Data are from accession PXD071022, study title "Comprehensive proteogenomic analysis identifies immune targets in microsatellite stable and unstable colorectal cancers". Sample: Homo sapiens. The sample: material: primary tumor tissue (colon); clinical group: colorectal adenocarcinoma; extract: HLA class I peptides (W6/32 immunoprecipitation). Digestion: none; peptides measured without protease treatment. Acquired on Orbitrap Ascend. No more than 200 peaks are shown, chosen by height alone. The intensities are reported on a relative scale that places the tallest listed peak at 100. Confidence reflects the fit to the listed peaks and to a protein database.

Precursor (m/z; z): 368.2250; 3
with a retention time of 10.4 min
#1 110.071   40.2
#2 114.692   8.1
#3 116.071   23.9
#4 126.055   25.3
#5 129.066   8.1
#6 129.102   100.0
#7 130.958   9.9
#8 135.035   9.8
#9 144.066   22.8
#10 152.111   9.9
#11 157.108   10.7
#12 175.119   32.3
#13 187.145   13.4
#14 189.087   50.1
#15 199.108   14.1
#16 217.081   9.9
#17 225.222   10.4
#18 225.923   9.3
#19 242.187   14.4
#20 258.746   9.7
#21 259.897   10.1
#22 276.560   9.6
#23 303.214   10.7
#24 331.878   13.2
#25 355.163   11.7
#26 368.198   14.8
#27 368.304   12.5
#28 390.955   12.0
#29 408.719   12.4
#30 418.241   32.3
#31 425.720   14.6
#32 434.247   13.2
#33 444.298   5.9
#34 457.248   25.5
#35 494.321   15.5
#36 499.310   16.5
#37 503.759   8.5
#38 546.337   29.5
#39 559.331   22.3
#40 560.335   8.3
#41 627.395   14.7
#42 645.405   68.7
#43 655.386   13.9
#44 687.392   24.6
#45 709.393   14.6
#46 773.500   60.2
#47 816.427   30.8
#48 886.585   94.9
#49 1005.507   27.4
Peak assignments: 303.21 is y2, 152.11 is y2(2+), 418.24 is y3, 546.34 is y4, 645.41 is y5, 773.50 is y6, 886.59 is y7, 494.32 is y8(2+), 217.08 is b2, 129.10 is y1-H2O, 627.40 is y5-H2O, 189.09 is a2
Putative IDs:
  DTLKVKDRK, probability 0.99
Modified residues: none | Mass error: +2.3 ppm | Backbone bonds with an ion: 7 of 8 | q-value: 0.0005 | Source protein: Probable ATP-dependent RNA helicase DDX27 (DDX27, Q96GQ7) | Position in protein: 156-164 | Species: Homo sapiens | Measured neutral mass: 1101.653 Da | Residues the ladder does not order: R8-K9